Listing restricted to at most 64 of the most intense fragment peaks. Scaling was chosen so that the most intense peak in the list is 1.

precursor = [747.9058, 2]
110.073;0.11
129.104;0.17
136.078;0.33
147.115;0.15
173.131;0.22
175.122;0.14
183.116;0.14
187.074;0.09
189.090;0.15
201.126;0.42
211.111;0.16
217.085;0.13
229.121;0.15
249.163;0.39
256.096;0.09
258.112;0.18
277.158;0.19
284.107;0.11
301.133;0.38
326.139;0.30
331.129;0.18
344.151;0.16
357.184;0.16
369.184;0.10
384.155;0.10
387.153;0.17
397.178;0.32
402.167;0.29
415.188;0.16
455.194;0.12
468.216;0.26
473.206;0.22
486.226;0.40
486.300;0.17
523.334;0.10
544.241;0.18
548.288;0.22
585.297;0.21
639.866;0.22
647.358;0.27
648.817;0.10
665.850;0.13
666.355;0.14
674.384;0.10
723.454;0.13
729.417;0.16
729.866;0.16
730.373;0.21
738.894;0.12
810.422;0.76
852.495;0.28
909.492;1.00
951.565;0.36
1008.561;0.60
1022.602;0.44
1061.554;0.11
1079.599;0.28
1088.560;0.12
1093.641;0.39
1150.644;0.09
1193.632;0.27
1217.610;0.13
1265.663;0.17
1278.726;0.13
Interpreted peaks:
147.115: y1+ +K
523.334: y4+ +TFK
723.454: y6+ +SL
852.495: y7+ +E
951.565: y8+ +V
1022.602: y9+ +A
1093.641: y10+ +A
1278.726: y13+ +GGA
639.866: y13++
217.085: b2+ +DT
331.129: b4+ +GG
402.167: b5+ +A
473.206: b6+ +A
544.241: b7+ +A
129.104: y1-H2O+
256.096: b3-H2O+
384.155: b5-H2O+
455.194: b6-H2O+
665.850: b14-H2O++
189.090: a2+
738.894: precursor-H2O++
666.355: b14-H2O++ isotope
Possible identities:
- DTGGAAAVESLTFKK, probability 99%
Calculated mass: 1493.7726 Da
Precursor mass error: +16.4 ppm
Bonds covered: 9 of 14
Protein: peptidylprolyl isomerase (BTBSAS_90081, A0A1D2KYS8)
Position in protein: 53-67
Organism: Brochothrix thermosphacta
Stretches of unproven order: D1-T2, S10-L11, T12-K14
Probable co-eluting peptide: EVDAAVVYVNASTR [z=2] - y1+ 175.122, b2+ 229.121, b3+ 344.151, b4+ 415.188, b5+ 486.226, y5+ 548.288, b6+ 585.297, y6+ 647.358, y7+ 810.422, y8+ 909.492, y9+ 1008.561, y10+ 1079.599, y11+ 1150.644, y12+ 1265.663

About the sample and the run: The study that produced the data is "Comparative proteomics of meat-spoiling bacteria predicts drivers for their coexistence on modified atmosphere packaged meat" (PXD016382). Peptides were generated by digestion with trypsin. Instrument and fragmentation method: Q Exactive HF-X, HCD.